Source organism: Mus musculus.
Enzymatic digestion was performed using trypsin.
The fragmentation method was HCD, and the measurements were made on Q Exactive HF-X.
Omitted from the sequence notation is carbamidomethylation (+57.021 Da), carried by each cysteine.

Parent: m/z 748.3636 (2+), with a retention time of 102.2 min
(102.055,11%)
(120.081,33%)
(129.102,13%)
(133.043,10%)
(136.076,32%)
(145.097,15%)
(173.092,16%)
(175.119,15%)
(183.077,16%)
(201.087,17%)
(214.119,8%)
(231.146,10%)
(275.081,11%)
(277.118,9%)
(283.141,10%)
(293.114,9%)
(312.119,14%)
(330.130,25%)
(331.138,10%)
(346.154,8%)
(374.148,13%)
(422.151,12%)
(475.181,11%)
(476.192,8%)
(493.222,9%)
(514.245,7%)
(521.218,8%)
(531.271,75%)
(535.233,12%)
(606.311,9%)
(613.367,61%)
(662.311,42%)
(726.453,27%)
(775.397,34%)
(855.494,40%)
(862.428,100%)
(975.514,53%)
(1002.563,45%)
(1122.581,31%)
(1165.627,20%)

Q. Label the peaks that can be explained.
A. 175.119 is y1+ +R, 531.271 is y4+ +PQM, 662.311 is y5+ +M, 775.397 is y6+ +L, 862.428 is y7+ +S, 975.514 is y8+ +L, 1122.581 is y9+ +F, 214.119 is b3+ +VGG, 374.148 is b4+ +C, 521.218 is b5+ +F, 514.245 is y4-NH3+, 129.102 is a2+, 346.154 is a4+, 493.222 is a5+, 275.081 is int GGC, 422.151 is int GGCF, 120.081 is imm F, 133.043 is imm C(cam)

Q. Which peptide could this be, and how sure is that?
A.
* VGGCFLSLMPQMR, probability 99%
Further peaks fit a co-eluting peptide: EAEYFELPELVR/2 at m/z 747.88, with 201.087 is b2+, 330.130 is b3+, 613.367 is y5+, 726.453 is y6+, 855.494 is y7+, 1002.563 is y8+, 1165.627 is y9+